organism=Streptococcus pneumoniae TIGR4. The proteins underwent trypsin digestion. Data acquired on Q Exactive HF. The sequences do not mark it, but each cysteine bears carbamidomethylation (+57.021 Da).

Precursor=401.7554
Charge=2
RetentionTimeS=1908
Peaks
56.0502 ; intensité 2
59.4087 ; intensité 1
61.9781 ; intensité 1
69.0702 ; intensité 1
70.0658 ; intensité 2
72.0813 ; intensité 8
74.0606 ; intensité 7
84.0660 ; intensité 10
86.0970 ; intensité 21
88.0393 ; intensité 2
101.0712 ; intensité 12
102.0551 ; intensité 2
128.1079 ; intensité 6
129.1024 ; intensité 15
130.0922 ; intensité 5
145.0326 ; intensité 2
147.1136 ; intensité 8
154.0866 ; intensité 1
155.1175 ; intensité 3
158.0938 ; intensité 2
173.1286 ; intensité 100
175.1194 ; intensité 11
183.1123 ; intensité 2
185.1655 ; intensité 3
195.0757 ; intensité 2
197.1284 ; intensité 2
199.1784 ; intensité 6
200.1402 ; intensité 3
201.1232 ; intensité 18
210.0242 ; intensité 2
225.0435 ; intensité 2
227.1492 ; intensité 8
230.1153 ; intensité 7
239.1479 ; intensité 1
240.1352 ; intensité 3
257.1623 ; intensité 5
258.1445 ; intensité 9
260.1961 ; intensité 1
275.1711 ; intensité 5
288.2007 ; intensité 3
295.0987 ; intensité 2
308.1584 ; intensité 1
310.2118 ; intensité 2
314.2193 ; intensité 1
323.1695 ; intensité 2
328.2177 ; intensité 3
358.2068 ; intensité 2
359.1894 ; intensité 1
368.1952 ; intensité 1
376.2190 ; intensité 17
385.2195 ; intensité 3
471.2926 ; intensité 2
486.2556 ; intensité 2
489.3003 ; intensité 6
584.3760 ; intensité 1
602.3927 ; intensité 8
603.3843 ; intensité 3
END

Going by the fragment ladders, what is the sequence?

Converting the precursor at m/z 401.7554 (2+) to neutral mass gives 801.496 Da.

y-ion series, C-terminus onward, starting at 19.018 (water plus a proton):
y1 147.1136: +128.0958 = K
y2 275.1711: +128.0575 = Q
y3 376.2190: +101.0479 = T
y4 489.3003: +113.0813 = L/I
y5 602.3927: +113.0924 = L/I
Gap between the last y ion and the whole peptide (MH+): 200.11 = possibly L/I + S, or T + V (order not shown)

That gives [200.11 Da]LLTQK; these steps do not settle the rest. I and L are not distinguished.

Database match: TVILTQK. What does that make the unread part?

200.11 Da is TV, whose residues add up to 200.116.
Its calculated mass is 801.496 Da, and the precursor gives 801.496.

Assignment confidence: 98%
Fragment annotation:
immonium V 72.0813
a_1 74.0606
immonium L/I 86.0970
immonium Q 101.0712
y_1-H2O 129.1024
y_1 147.1136
a_2 173.1286
b_2-H2O 183.1123
b_2 201.1232
int. TQ 230.1153
y_2-H2O 257.1623
y_2-NH3 258.1445
y_2 275.1711
y_3-H2O 358.2068
y_3-NH3 359.1894
y_3 376.2190
y_4-H2O 471.2926
y_4 489.3003
y_5-H2O 584.3760
y_5 602.3927